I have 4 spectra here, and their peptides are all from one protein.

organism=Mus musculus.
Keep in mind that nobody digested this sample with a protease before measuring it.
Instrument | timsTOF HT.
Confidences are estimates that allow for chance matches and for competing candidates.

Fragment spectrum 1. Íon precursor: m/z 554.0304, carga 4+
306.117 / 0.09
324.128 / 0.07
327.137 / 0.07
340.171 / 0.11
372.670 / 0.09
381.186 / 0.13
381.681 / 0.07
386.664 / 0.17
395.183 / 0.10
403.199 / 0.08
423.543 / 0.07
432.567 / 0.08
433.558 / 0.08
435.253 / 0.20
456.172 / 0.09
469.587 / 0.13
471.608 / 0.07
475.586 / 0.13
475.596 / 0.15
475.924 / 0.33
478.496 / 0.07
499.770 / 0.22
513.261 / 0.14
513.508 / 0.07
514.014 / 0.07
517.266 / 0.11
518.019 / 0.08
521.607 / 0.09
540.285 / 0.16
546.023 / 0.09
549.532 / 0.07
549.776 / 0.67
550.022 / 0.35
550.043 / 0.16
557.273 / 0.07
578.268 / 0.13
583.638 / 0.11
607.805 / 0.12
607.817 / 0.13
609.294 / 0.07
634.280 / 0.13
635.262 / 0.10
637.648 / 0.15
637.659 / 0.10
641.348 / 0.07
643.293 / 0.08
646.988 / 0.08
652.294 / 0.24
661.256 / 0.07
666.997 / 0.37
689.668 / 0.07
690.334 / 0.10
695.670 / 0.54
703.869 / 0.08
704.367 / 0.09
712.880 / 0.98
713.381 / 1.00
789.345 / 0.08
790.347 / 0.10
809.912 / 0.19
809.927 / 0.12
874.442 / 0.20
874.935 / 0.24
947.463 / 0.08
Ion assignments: 306.117 internal EGH-H2O, 324.128 internal EGH, 386.664 b7-NH3²⁺, 395.183 b7²⁺, 435.253 y7²⁺, 475.586 y12³⁺, 499.770 y8²⁺, 540.285 y14³⁺, 549.532 parent-H2O⁴⁺, 549.776 parent-NH3⁴⁺, 550.022 parent-NH3⁴⁺ M+1, 607.805 y10²⁺, 634.280 b6-H2O, 635.262 b6-NH3, 637.648 y16³⁺, 652.294 b6, 695.670 y18³⁺, 703.869 y12-H2O²⁺, 704.367 y12-NH3²⁺, 712.880 y12²⁺, 713.381 y6, 789.345 b7, 809.912 y14²⁺, 874.442 y15²⁺, 947.463 y16-NH3²⁺
Peptide call: KSSYEGHPLSEERRPSPKE, 99%

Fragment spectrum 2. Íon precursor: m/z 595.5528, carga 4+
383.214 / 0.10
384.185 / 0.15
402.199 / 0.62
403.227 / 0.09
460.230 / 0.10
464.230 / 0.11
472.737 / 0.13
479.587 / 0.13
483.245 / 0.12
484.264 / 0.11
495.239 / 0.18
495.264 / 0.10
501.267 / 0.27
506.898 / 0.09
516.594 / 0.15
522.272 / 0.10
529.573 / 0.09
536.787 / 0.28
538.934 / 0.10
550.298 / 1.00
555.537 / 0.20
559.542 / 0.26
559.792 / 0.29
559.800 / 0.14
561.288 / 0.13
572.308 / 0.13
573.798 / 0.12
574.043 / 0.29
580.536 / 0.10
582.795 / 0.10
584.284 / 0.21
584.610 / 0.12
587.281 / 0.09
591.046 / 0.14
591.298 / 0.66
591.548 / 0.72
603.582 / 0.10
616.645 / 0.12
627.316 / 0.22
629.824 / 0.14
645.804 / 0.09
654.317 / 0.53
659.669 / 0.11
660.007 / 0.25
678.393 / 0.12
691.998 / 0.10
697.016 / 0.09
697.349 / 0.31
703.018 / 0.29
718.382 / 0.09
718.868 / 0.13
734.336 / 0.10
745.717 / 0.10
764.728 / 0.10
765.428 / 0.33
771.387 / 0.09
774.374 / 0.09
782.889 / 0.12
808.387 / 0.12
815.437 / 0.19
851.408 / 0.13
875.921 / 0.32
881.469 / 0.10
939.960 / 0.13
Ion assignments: 383.214 y6²⁺, 384.185 b4-H2O, 402.199 b4, 403.227 y3, 464.230 b9-NH3²⁺, 472.737 b9²⁺, 495.264 y8-H2O²⁺, 501.267 b5, 536.787 b10²⁺, 538.934 b15³⁺, 550.298 y4, 559.542 y19⁴⁺, 559.792 y19⁴⁺ M+1, 561.288 y9²⁺, 573.798 y20⁴⁺, 584.284 y15³⁺, 591.046 parent-H2O⁴⁺, 591.298 parent-NH3⁴⁺, 591.548 parent-NH3⁴⁺ M+1, 629.824 b12²⁺, 645.804 y11-NH3²⁺, 654.317 y11²⁺, 659.669 b18³⁺, 660.007 y17³⁺, 678.393 y5, 703.018 y18³⁺, 745.717 y19³⁺, 764.728 y20³⁺, 765.428 y6, 774.374 y13-NH3²⁺, 782.889 y13²⁺, 815.437 b8, 851.408 b16²⁺, 875.921 y15²⁺, 939.960 y16²⁺
Peptide call: SGKEVKGEEKGENQNSKFEVR, 99%

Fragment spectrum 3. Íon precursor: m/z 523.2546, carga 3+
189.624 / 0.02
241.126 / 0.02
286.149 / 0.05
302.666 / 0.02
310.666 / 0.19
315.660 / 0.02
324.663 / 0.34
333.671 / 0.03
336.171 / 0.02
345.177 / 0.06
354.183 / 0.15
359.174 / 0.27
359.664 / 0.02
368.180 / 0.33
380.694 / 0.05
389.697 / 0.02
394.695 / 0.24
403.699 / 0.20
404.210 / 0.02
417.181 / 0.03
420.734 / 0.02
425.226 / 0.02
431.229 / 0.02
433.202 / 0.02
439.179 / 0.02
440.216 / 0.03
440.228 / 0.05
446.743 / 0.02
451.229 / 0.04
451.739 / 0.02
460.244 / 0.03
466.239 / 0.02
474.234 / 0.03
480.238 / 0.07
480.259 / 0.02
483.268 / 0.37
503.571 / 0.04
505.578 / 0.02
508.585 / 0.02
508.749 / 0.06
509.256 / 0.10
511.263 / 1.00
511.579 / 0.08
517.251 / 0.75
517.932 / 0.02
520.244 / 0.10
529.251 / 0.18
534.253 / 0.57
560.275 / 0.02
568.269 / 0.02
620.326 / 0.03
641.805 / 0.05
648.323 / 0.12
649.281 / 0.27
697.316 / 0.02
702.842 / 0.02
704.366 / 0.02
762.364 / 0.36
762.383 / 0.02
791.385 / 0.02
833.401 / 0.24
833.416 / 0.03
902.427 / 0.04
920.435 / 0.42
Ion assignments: 286.149 b2, 315.660 b6-H2O²⁺, 324.663 b6²⁺, 359.174 b7-H2O²⁺, 359.664 b7-NH3²⁺, 368.180 b7²⁺, 394.695 b8-H2O²⁺, 403.699 b8²⁺, 433.202 y3, 440.228 b4, 451.229 b9-H2O²⁺, 460.244 b9²⁺, 483.268 a5, 508.749 b10-H2O²⁺, 511.263 b5, 517.251 parent-H2O³⁺, 520.244 y9-H2O²⁺, 529.251 y9²⁺, 534.253 y4, 620.326 a6, 641.805 y12²⁺, 648.323 b6, 649.281 y5, 697.316 y13-H2O²⁺, 762.364 y6, 833.401 y7, 902.427 y8-H2O, 920.435 y8
Peptide call: REPGAHSALDTREE, 99%

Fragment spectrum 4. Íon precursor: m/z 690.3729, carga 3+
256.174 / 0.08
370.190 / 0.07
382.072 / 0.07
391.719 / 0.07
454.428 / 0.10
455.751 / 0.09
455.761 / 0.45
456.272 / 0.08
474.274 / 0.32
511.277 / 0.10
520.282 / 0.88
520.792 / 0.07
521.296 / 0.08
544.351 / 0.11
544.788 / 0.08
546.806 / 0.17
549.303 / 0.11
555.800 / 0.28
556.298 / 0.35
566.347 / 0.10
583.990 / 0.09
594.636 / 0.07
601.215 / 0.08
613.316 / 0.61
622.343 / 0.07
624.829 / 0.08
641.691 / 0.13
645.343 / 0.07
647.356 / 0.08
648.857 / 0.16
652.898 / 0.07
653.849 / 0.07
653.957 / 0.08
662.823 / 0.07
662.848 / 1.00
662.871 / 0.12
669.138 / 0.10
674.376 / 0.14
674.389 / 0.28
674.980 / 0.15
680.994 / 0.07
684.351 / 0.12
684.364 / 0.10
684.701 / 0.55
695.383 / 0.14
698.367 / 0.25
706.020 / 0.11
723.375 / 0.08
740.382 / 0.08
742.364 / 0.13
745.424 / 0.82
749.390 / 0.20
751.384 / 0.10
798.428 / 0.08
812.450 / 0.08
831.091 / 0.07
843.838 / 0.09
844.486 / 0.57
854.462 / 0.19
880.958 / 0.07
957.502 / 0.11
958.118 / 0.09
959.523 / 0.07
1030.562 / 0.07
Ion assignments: 391.719 b7²⁺, 455.761 b8²⁺, 474.274 y4, 511.277 b9-H2O²⁺, 520.282 b9²⁺, 546.806 b10-H2O²⁺, 555.800 b10²⁺, 556.298 b10²⁺ M+1, 566.347 b5, 613.316 b11²⁺, 653.849 b12-H2O²⁺, 662.848 b12²⁺, 674.389 y6, 684.364 parent-H2O³⁺, 684.701 parent-NH3³⁺, 695.383 b6, 698.367 b13²⁺, 740.382 b14-NH3²⁺, 745.424 y7, 798.428 b15²⁺, 844.486 y8, 959.523 y9, 1030.562 y10
Peptide call: RPSPKESKEADVATVRLGE, 99%

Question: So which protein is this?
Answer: Secretogranin-1 (Chgb, P16014).

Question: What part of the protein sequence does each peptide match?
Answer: SGKEVKGEEKGENQNSKFEVR (64-84), KSSYEGHPLSEERRPSPKE (299-317), RPSPKESKEADVATVRLGE (312-330), REPGAHSALDTREE (422-435).

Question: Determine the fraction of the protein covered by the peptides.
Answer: 67 of the 677 residues, or 10%.